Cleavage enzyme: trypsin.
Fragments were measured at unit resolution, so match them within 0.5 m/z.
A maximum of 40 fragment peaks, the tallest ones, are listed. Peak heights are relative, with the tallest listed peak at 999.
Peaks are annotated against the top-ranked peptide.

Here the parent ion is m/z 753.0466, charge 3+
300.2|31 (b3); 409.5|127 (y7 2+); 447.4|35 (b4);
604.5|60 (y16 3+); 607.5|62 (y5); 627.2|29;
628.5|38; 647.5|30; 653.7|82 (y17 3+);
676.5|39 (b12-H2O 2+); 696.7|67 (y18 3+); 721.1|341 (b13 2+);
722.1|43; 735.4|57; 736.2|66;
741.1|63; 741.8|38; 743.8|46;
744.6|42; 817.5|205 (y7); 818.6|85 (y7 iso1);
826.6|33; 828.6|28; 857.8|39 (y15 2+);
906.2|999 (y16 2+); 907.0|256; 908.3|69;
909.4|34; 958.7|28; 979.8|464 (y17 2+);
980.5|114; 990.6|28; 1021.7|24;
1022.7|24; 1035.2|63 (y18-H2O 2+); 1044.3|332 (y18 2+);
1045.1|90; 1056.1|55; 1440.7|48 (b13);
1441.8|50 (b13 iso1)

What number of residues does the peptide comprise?
20 amino acid residues.

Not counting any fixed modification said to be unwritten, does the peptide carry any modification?
Modifications to report: none.

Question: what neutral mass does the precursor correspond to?
2256.118 Da, found by subtracting 1.00728 from the m/z and multiplying the difference by 3.

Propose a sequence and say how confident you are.
GIEFPMTDLDHLAPIYTPAR
Probability correct: 99%
Other contenders: none

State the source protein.
TOM1-like protein 2 (A0A8W8M612), residues 151 to 170 (other genes whose proteins hold it: 6).

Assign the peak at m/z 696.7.
mz=696.7; ion=y18 3+; description=the last 18 residues (EFPMTDLDHLAPIYTPAR), charge 3+